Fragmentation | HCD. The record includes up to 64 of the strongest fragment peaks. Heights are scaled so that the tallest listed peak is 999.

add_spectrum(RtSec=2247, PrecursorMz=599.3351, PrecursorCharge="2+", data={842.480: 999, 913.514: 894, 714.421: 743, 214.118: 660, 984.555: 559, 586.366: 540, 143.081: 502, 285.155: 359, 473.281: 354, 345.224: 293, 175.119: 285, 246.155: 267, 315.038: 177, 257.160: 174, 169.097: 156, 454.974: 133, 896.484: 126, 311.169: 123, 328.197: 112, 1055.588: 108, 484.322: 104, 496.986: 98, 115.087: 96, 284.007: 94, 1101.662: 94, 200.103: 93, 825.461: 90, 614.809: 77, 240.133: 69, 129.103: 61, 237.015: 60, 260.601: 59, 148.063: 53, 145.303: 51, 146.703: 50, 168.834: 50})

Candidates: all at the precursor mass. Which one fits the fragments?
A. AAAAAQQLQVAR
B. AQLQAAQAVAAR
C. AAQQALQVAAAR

The answer is A.

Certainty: 0.99
Assigned peaks: 175.119 = y_1, 246.155 = y_2, 345.224 = y_3, 473.281 = y_4, 586.366 = y_5, 714.421 = y_6, 842.480 = y_7, 913.514 = y_8, 984.555 = y_9, 1055.588 = y_10, 143.081 = b_2, 214.118 = b_3, 285.155 = b_4, 328.197 = y_3-NH3, 825.461 = y_7-NH3, 896.484 = y_8-NH3, 115.087 = a_2, 257.160 = a_4, 200.103 = internal AQ